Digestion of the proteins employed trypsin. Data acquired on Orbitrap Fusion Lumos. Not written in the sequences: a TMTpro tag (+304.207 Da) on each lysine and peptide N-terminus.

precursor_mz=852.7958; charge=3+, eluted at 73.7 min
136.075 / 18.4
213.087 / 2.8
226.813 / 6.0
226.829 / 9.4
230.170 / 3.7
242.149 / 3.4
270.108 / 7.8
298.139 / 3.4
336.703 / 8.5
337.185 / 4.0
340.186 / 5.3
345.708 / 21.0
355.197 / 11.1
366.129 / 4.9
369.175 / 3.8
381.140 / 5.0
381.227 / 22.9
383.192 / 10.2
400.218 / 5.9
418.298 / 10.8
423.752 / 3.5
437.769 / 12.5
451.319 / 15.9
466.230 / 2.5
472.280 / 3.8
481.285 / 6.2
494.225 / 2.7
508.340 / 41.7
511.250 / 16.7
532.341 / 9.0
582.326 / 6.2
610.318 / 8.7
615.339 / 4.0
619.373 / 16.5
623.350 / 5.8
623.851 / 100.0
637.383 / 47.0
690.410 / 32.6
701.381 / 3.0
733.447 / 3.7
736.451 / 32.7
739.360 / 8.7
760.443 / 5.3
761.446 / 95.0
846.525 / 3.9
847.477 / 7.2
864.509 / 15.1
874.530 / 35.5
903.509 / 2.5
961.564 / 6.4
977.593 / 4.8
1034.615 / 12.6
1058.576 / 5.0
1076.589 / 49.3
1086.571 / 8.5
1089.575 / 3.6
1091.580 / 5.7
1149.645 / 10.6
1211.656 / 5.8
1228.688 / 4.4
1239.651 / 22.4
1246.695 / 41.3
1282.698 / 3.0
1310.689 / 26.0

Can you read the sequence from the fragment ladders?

For the precursor at m/z 852.7958 in charge state 3+, the neutral mass is 2555.366 Da.

The y series is read from the C-terminus and starts from water plus a proton (19.018):
y1 451.319: +432.301 = K(+304.21)
y2 508.340: +57.021 = G
y3 637.383: +129.043 = E
y4 736.451: +99.068 = V
y5 864.509: +128.058 = Q
y6 977.593: +113.084 = L/I
y7 1034.615: +57.022 = G
y8 1149.645: +115.030 = a gap consistent with D
y9 1246.695: +97.050 = P
Delta (MH+ - last y): 1309.68 = a gap, not read here

b series, read from the N-terminus, starting from a proton (1.007):
b1 418.298: +417.291 = L/I with the terminal +304.21
b2 532.341: +114.043 = N
b3 619.373: +87.032 = S
b4 690.410: +71.037 = A
b5 761.446: +71.036 = A
b6 874.530: +113.084 = L/I
b7 961.564: +87.034 = S
b8 1076.589: +115.025 = D
b9 1239.651: +163.062 = Y
b10 1310.689: +71.038 = A

Sequence with mass gaps: LNSAALSDYAP[gap 115.030]GLQVEGK. Read L as L or I.

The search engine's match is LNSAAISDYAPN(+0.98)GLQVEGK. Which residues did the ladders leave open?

- N(+0.98): calculated 115.027, observed 115.030
Whole peptide: calculated 2555.373 Da, measured 2555.366.

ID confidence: 99%
Interpreted peaks: Y immonium at 136.075, int(PN(+0.98)) at 213.087, int(LQ) at 242.149, int(PN(+0.98)G) at 270.108, int(SDY) at 366.129, int(PN(+0.98)GL) at 383.192, b1 at 418.298, y5-H2O(2+) at 423.752, y1 at 451.319, y2 at 508.340, int(PN(+0.98)GLQ) at 511.250, b2 at 532.341, int(PN(+0.98)GLQV) at 610.318, y9-NH3(2+) at 615.339, b3 at 619.373, y9(2+) at 623.851, y3 at 637.383, b4 at 690.410, a5 at 733.447, y4 at 736.451, b5 at 761.446, y5-NH3 at 847.477, y5 at 864.509, b6 at 874.530, b7 at 961.564, y6 at 977.593, y7 at 1034.615, b8-H2O at 1058.576, b8 at 1076.589, y8 at 1149.645, a9 at 1211.656, y9-H2O at 1228.688, b9 at 1239.651, y9 at 1246.695, a10 at 1282.698, b10 at 1310.689